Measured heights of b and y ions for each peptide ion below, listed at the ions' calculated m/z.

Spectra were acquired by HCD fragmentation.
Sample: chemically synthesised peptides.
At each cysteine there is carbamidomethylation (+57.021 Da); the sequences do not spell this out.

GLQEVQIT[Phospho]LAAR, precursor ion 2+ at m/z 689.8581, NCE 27
```text
171.11  36 (b2)
175.12  40 (y1)
246.16  44 (y2)
299.17  73 (b3)
317.19  57 (y3)
428.21  79 (b4)
430.28  21 (y4)
527.28  62 (b5)
604.81  31 (y10^2)
611.29  33 (y5)
655.34  20 (b6)
724.38  51 (y6)
852.43  38 (y7)
951.50  100 (y8)
1062.52  16 (b9)
1080.54  80 (y9)
```

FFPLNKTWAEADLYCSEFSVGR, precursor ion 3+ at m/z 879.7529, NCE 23
```text
175.12  11 (y1)
232.14  32 (y2)
295.14  31 (b2)
331.21  11 (y3)
392.20  6 (b3)
418.24  22 (y4)
471.21  13 (y8^2)
552.74  17 (y9^2)
565.31  28 (y5)
609.28  11 (y10^2)
619.32  6 (b5)
653.33  10 (b11^2)
694.35  23 (y6)
710.85  43 (b12^2)
767.39  18 (b13^2)
781.38  59 (y7)
848.92  17 (b14^2)
941.41  96 (y8)
1066.99  8 (y18^2)
1104.48  73 (y9)
1172.06  100 (y20^2)
1203.56  7 (b20^2)
1217.56  14 (y10)
1305.66  8 (b11)
1332.59  17 (y11)
1403.63  11 (y12)
1420.69  8 (b12)
1533.77  11 (b13)
```

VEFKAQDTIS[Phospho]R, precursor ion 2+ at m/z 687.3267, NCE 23
```text
175.12  15 (y1)
229.12  28 (b2)
376.19  16 (b3)
504.28  12 (b4)
556.25  26 (y4)
573.27  100 (y9^2)
575.32  14 (b5)
671.28  10 (y5)
703.38  20 (b6)
818.40  35 (b7)
870.37  29 (y7)
998.47  9 (y8)
1145.54  12 (y9)
```

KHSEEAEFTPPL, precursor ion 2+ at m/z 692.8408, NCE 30
```text
229.15  28 (y2)
266.16  2 (b2)
326.21  100 (y3)
427.26  2 (y4)
530.24  2 (b9^2)
578.77  3 (b10^2)
611.28  1 (b5)
682.32  2 (b6)
811.36  3 (b7)
958.43  4 (b8)
1059.47  21 (b9)
```

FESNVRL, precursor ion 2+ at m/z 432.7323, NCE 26
```text
132.10  17 (y1)
277.12  25 (b2)
288.20  3 (y2)
387.27  3 (y3)
501.31  7 (y4)
588.35  100 (y5)
717.39  36 (y6)
733.36  4 (b6)
```

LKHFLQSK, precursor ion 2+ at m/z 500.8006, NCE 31
```text
147.11  10 (y1)
234.14  16 (y2)
242.19  23 (b2)
362.20  7 (y3)
379.25  6 (b3)
380.21  100 (y6^2)
444.26  20 (y7^2)
475.29  27 (y4)
622.36  44 (y5)
639.40  2 (b5)
759.41  89 (y6)
767.46  4 (b6)
854.49  2 (b7)
887.51  2 (y7)
```

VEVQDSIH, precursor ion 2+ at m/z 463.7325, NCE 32
```text
156.08  90 (y1)
229.12  100 (b2)
269.16  16 (y2)
300.14  4 (y5^2)
328.19  4 (b3)
349.68  5 (y6^2)
356.19  20 (y3)
471.22  42 (y4)
599.28  27 (y5)
698.35  73 (y6)
827.39  26 (y7)
```

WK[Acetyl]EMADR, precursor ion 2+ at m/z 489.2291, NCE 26
```text
175.12  15 (y1)
290.15  3 (y2)
357.19  28 (b2)
361.18  13 (y3)
396.19  6 (y6^2)
486.23  8 (b3)
492.22  26 (y4)
621.27  100 (y5)
791.37  47 (y6)
```